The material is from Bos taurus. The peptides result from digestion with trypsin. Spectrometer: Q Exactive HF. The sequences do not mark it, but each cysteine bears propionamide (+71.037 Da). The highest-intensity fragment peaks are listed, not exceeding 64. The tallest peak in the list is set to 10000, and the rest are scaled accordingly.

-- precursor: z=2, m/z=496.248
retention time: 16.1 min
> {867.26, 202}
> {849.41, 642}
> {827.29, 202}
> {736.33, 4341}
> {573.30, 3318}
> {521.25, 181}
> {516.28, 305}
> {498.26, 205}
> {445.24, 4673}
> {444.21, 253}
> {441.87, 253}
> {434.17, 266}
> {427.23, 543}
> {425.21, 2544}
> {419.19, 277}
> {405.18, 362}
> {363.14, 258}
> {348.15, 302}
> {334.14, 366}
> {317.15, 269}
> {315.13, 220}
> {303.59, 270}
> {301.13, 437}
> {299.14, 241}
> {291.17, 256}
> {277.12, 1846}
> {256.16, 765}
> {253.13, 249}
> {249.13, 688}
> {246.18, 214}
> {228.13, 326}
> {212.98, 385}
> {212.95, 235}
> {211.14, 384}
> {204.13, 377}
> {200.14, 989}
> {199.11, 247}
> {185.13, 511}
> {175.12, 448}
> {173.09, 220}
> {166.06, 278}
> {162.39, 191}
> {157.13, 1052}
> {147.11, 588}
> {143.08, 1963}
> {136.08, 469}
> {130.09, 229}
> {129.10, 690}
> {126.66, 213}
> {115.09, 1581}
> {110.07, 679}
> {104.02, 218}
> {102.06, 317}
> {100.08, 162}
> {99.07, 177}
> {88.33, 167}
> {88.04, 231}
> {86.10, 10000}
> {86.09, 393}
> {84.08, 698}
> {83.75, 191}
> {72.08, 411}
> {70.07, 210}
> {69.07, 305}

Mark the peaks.
immonium L/I at 86.10; y5 at 445.24; y8 at 736.33; y7 at 573.30; y9(2+) at 425.21; b2 at 143.08; IM[Dioxidation] internal at 277.12; a2 at 115.09; AI-CO internal at 157.13; b3 at 256.16; immonium K-NH3 at 84.08; y1-H2O at 129.10; IM[Dioxidation]-CO internal at 249.13; y9 at 849.41; y1 at 147.11; y5-H2O at 427.23; AI internal at 185.13; y2 at 204.13; IM[Dioxidation]G internal at 334.14; AIM[Dioxidation]G internal at 405.18; y6 at 516.28; b4 at 419.19; y3 at 291.17; PGSG internal at 299.14; y1-NH3 at 130.09; immonium P at 70.07; y6-H2O at 498.26

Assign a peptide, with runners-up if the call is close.
AAIM[Dioxidation]GAPGSGK
Certainty: 0.90

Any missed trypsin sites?
No site was missed.

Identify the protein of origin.
GTP:AMP phosphotransferase AK3, mitochondrial (AK3, P08760), residues 10 to 20.

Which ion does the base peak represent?
The annotation at m/z 86.10 is immonium L/I, which stands for the immonium ion of leucine or isoleucine.

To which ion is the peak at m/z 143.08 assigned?
The ion at m/z 143.08 is b2, corresponding to the first 2 residues (AA), charge 1+.